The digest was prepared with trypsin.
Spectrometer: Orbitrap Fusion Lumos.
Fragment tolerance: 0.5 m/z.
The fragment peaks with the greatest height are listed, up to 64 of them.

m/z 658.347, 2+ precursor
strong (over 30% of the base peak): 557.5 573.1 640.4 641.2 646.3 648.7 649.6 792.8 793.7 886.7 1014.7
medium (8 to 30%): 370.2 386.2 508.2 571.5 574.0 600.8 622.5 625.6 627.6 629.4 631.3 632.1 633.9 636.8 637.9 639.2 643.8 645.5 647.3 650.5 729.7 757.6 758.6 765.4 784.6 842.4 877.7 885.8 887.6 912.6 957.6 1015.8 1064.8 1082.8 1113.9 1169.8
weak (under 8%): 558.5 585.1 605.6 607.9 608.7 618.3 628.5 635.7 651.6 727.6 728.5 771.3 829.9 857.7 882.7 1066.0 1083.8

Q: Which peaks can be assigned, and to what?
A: y10^2 508.2; y11^2 557.5; y5 571.5; prec-H2O^2 649.6; b8-H2O 727.6; b8-NH3 728.5; y7 757.6; y7 iso1 758.6; b9 882.7; y8 886.7; y8 iso1 887.6; y9 957.6; y10 1014.7; y10 iso1 1015.8; b11-H2O 1064.8; b11-H2O iso1 1066.0; b11 1082.8; b11 iso1 1083.8; y11 1113.9; b12 1169.8

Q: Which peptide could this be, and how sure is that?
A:
1. TTVGAEVSHSISK [0.99]

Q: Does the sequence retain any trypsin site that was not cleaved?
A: No site was missed.

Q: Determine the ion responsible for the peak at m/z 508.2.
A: The peak at m/z 508.2 is y10^2: the last 10 residues (GAEVSHSISK), charge 2+.

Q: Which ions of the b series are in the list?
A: b9, b11 and b12.